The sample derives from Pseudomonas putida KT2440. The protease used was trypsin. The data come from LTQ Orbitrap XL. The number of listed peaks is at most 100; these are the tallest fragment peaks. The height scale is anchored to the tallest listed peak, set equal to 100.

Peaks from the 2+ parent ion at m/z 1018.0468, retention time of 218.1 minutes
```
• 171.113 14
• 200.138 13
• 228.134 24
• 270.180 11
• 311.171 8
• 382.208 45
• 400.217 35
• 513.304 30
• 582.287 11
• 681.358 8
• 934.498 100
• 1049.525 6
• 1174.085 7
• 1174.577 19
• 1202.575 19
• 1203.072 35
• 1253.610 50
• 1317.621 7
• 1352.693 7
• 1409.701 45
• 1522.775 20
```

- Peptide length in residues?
  Its length is 20 residues.

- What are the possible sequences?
  NITAILGVGFDPGVVNSYAK (very strong)

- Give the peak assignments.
  y5 = 582.287, y6 = 681.358, y9 = 934.498, y10 = 1049.525, y12 = 1253.610, y13 = 1352.693, y14 = 1409.701, y15 = 1522.775, b2 = 228.134, b4 = 400.217, b5 = 513.304, b3-18 = 311.171, b4-18 = 382.208, a2 = 200.138, int LG = 171.113, int LGV = 270.180